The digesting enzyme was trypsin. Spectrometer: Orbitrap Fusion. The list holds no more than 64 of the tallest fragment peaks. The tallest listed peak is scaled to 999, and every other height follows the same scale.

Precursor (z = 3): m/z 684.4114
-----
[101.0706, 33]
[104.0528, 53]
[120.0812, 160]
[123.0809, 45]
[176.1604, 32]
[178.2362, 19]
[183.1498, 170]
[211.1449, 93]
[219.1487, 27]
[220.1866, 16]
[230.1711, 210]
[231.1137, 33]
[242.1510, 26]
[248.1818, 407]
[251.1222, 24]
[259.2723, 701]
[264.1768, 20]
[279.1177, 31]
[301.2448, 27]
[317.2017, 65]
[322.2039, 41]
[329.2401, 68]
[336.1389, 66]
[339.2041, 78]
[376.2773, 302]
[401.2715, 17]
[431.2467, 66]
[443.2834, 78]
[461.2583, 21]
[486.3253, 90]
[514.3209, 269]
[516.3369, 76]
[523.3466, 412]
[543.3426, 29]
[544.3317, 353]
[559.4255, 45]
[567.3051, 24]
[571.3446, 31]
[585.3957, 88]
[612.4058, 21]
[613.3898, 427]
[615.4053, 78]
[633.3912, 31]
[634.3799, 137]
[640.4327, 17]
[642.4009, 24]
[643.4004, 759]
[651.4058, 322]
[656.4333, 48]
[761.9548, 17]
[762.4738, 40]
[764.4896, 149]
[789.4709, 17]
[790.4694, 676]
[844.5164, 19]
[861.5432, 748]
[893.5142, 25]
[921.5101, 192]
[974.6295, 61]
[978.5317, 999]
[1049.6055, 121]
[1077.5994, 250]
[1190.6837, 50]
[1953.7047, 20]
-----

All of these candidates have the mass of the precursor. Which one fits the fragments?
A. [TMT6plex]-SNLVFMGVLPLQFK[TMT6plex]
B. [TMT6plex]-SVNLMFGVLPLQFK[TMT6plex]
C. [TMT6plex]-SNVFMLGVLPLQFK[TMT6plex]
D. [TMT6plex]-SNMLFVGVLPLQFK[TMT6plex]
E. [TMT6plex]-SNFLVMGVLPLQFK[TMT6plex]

Option: A; peptide: [TMT6plex]-SNLVFMGVLPLQFK[TMT6plex].

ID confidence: almost certain, 99%
Assignments: 101.07: Imm-Q, 104.05: Imm-M, 120.08: Imm-F, 183.15: LP-CO internal, 211.14: LP internal, 230.17: cleaved tag, 242.15: LQ internal, 251.12: FM-CO internal, 279.12: FM internal, 317.20: b1, 336.14: FMG internal, 339.20: PLQ internal, 376.28: y1, 431.25: b2, 516.34: a3, 523.35: y2, 544.33: b3, 615.41: a4, 633.39: y3-H2O, 634.38: y3-NH3, 643.40: b4, 651.41: y3, 762.47: a5, 764.49: y4, 790.47: b5, 844.52: y5-NH3, 861.54: y5, 893.51: a6, 921.51: b6, 974.63: y6, 978.53: b7, 1049.61: a8, 1077.60: b8, 1190.68: b9